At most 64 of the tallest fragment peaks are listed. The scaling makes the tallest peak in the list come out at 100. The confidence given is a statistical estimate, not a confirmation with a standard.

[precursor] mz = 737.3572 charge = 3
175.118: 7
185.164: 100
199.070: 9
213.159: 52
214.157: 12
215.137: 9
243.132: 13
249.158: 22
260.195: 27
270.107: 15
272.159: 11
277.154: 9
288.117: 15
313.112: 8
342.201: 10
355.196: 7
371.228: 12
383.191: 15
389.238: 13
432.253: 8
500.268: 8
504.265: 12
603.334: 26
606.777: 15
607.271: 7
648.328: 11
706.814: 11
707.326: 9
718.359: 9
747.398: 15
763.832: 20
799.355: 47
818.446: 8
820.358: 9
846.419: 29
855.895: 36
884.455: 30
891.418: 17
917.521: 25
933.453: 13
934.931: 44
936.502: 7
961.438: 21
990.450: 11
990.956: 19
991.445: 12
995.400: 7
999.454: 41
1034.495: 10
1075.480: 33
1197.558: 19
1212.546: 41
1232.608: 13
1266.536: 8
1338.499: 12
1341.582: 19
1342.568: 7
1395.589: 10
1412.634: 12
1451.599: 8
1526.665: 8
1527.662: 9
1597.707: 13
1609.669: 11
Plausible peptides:
- VLESAVANAEHNEGADVDELK 99%
Molecular formula: C92H148N26O37
Monoisotopic mass: 2209.0499 Da
Explained intensity: 46%
Bond coverage: 10 of 20
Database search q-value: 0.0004
Order not shown by the fragments: V1-L2, V6-E13, G14-A15, L20-K21
What each peak is: 185.16 a2, 213.16 b2, 215.14 internal LE-CO, 243.13 internal LE, 260.20 y2, 270.11 internal ESA-H2O, 288.12 internal ESA, 342.20 b3, 371.23 y3-H2O, 389.24 y3, 500.27 b5, 504.27 y4, 603.33 y5, 718.36 y6, 846.42 y8, 855.90 y16^2, 891.42 y17^2, 934.93 y18^2, 990.45 y19-H2O^2, 990.96 y19-H2O^2 M+1, 999.45 y19^2

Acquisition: Seawater sequentially filtered (10, 3, 0.2 µm); 0.2 µm filter proteins extracted, TCA precipitated, SDS-PAGE separated into 20 gel slices, in-gel trypsin digestion; label-free LC-MS/MS on Q Exactive. Recorded for this sample: organism: bacterioplankton community (unclassified bacteria); material: seawater, 0.2-3 µm filter fraction (free-living bacteria); setting: coastal North Sea, 1 m depth, spring phytoplankton bloom; time: sampling day 7; time of day: 9 pm (late); fraction: gel slice 19. Digestion protease: trypsin. Spectra were recorded on Q Exactive using HCD fragmentation.